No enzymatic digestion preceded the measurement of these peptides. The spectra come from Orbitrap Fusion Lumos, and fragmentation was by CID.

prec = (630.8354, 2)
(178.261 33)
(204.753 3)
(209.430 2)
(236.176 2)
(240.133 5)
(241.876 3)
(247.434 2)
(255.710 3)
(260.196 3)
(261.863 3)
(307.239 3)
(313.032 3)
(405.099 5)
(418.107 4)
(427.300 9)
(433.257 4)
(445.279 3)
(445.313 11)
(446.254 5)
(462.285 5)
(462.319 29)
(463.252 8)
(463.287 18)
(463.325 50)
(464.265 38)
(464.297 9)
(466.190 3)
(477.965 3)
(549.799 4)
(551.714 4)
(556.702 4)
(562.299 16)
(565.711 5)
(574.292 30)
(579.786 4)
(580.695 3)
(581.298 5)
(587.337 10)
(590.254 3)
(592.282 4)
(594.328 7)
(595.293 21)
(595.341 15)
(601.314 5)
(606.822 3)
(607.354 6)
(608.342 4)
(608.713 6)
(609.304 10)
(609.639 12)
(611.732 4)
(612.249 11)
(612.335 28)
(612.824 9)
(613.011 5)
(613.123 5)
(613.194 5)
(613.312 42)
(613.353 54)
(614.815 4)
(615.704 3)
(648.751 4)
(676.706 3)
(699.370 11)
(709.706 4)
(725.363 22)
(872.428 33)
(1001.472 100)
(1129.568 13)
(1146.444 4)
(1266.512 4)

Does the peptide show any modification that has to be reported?
The answer is no.

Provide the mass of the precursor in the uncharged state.
In daltons, 1259.656, from (m/z − 1.00728) × 2.

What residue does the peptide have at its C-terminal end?
L/I = leucine or isoleucine.

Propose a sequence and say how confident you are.
RYLEYFEKI - almost certain, 99%

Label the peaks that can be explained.
260.196	y2+
699.370	y5+
433.257	b3+
562.299	b4+
725.363	b5+
872.428	b6+
1001.472	b7+
1129.568	b8+

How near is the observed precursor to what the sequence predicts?
m/z (calc) = 630.8348; error = +1.0 ppm.

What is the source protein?
Tetratricopeptide repeat protein 13 (TTC13, Q8NBP0), residues 612 to 620.

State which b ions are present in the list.
b3, b4, b5, b6, b7 and b8.

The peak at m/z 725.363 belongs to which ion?
Identity of m/z 725.363: b5+ - the first 5 residues (RYLEY), charge 1+.